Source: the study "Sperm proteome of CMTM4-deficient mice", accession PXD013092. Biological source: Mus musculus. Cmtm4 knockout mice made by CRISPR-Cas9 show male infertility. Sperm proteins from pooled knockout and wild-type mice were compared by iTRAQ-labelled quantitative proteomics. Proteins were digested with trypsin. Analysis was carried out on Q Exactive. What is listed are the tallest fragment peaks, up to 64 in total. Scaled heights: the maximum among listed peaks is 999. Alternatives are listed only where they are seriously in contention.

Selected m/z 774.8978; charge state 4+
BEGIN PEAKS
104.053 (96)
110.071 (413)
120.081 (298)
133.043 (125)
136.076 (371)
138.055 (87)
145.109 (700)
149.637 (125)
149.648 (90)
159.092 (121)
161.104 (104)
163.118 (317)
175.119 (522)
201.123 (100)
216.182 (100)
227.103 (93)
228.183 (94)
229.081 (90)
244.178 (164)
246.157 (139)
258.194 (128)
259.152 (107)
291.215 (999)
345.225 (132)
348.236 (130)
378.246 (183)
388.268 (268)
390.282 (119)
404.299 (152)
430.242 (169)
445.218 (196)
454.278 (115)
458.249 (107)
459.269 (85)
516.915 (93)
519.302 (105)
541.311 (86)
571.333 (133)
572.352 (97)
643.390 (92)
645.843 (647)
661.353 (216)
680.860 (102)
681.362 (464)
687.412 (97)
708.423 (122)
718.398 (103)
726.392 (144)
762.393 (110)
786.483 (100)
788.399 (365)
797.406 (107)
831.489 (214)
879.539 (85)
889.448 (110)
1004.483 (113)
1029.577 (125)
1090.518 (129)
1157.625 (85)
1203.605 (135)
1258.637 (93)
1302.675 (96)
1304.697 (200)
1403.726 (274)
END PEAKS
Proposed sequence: (itraq4)-GK(itraq4)PTLESSSDAMTVVLSTDYANSYK(itraq4)
Probability: 0.90
Elemental formula: C126[13C]9H218N31[15N]3O46S; Calculated mass: 3095.5698 Da; Mass error: -2.5 ppm; Intensity explained: 36%; Backbone bonds with an ion: 9 of 24; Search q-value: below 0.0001; From protein: CUB and zona pellucida-like domain-containing protein 1 (Cuzd1, P70412); Protein's organism: Mus musculus
Fragment assignments:
m/z 104.053: immonium M
m/z 136.076: immonium Y
m/z 145.109: cleaved tag
m/z 291.215: y1+
m/z 454.278: y2+
m/z 541.311: y3+
m/z 645.843: b10++
m/z 681.362: b11++
m/z 726.392: y5+
m/z 788.399: b13-H2O++
m/z 797.406: b13++
m/z 889.448: y6+
m/z 1004.483: y7+